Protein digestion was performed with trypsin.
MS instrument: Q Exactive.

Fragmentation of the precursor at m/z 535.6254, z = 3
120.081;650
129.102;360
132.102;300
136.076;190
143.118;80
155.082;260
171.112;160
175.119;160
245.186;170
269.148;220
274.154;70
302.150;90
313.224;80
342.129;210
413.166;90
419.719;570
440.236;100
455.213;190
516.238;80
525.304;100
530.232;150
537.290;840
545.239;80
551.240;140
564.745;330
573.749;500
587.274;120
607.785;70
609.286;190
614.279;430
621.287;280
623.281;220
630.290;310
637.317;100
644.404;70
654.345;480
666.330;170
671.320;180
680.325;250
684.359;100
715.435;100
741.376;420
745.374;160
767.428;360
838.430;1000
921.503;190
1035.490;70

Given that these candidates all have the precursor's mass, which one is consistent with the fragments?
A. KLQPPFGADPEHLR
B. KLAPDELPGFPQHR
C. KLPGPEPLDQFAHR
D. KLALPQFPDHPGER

(B)

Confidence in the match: 0.99
Peak identities: F immonium = 120.081, int PG = 155.082, y1 = 175.119, y4++ = 269.148, int PGF = 302.150, b3 = 313.224, int PDE = 342.129, int APDE = 413.166, y7++ = 419.719, y3 = 440.236, int PDEL = 455.213, b5 = 525.304, y4 = 537.290, int PDELPG = 609.286, b6-NH3 = 637.317, b6 = 654.345, y5 = 684.359, y6 = 741.376, b7 = 767.428, y7 = 838.430, b9 = 921.503